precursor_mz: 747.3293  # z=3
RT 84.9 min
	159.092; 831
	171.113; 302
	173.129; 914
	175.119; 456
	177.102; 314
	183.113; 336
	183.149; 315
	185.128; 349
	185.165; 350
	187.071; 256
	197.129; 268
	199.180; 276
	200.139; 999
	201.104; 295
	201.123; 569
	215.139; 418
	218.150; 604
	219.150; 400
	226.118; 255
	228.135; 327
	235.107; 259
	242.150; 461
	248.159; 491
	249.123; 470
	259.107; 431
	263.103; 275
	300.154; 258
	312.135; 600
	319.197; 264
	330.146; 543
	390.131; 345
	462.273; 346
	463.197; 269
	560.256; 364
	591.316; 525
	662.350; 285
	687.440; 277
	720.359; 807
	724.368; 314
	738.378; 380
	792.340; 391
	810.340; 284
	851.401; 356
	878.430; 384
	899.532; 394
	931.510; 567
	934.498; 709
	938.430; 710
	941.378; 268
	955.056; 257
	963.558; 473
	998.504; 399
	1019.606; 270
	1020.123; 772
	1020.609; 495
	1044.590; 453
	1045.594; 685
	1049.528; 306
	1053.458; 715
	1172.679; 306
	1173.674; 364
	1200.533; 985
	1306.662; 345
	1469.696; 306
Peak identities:
m/z 218.150: y(2)+ +AK
m/z 462.273: y(4)+ +MI
m/z 591.316: y(5)+ +E
m/z 720.359: y(6)+ +E
m/z 851.401: y(7)+ +M
m/z 938.430: y(8)+ +S
m/z 1053.458: y(9)+ +D
m/z 1200.533: y(10)+ +F
m/z 810.340: b(7)+
m/z 200.139: y(2)-H2O+
m/z 201.123: y(2)-NH3+
m/z 259.107: b(2)-H2O+
m/z 463.197: b(4)-H2O+
m/z 560.256: b(5)-H2O+
m/z 792.340: b(7)-H2O+
m/z 249.123: a(2)+
m/z 312.135: int(PMT-H2O)
m/z 330.146: int(PMT)
m/z 390.131: int(MEE)
Putative peptide: EFGFPMTMVFDSMEEMIAK (firm, 99%)
Mass error: -2.2 ppm
Bond coverage: 9 of 18
Neutral mass: 2238.966 Da
Stretches of unproven order: E1-T7, M8-V9, M16-I17, A18-K19

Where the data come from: The sample material stems from Maribacter sp. MAR_2009_72. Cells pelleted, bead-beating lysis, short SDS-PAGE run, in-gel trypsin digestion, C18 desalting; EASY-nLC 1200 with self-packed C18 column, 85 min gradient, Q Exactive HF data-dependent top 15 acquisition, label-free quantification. Sample details: strain: MAR_2009_72 (DSM 29384); material: cells; medium: HaHa_100V with 0.3 g/L casamino acids; treatment: galactose; dose: 2 g/L; time: harvest at OD600 0.25. For digestion, trypsin was used. Mass spectrometer Q Exactive HF, fragmentation HCD.